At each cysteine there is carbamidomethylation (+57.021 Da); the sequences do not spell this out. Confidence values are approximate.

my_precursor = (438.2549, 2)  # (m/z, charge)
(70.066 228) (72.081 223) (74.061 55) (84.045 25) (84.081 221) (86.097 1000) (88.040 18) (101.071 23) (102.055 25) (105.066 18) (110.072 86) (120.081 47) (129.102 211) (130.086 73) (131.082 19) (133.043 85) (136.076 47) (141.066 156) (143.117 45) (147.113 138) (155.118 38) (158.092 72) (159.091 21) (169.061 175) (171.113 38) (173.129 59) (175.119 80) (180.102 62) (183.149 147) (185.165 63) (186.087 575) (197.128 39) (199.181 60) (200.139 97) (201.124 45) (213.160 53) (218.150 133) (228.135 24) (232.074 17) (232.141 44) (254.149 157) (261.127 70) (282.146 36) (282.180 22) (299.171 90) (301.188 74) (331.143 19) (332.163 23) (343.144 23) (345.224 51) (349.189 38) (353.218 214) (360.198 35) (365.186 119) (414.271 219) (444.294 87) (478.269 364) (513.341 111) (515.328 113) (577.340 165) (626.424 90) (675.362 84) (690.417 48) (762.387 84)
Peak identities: 86.097 is imm L/I, 186.087 is b2, 478.269 is y4, 72.081 is imm V, 84.081 is imm K-NH3, 414.271 is y4-CH4SO, 129.102 is y1-H2O, 169.061 is b2-NH3, 577.340 is y5, 147.113 is y1, 218.150 is y2, 365.186 is y3, 513.341 is y5-CH4SO, 200.139 is y2-H2O, 626.424 is y6-CH4SO, 299.171 is b3, 301.188 is y3-CH4SO, 130.086 is y1-NH3, 158.092 is a2, 261.127 is internal LM(+15.99), 185.165 is internal LV-CO, 213.160 is internal LV, 690.417 is y6, 201.124 is y2-NH3, 282.146 is b3-NH3, 360.198 is internal VLM(+15.99), 228.135 is internal NL, 332.163 is internal LM(+15.99)A
Peptide: ANLVLM(+15.99)AK (confidence 99%)
Molecular formula: C38H70N10O11S
Calculated monoisotopic mass: 874.4946 Da
Precursor error: +0.7 ppm
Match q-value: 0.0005
From protein: 14-3-3 domain-containing protein (DPMN_086258, A0A9D3YH81)
Organism: Dreissena polymorpha
Observed mass: 874.495 Da
Order taken from the database: A1-N2
Likely interfering peptide: LSCAVIGR [z=2] - 175.119 is y1, 232.141 is y2, 345.224 is y3, 444.294 is y4, 515.328 is y5, 675.362 is y6, 762.387 is y7

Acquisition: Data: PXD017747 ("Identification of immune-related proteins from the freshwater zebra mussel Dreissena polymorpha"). The sample was taken from Dreissena polymorpha. Proteins were cut into peptides with trypsin. Measurements were performed with Q Exactive HF as the instrument.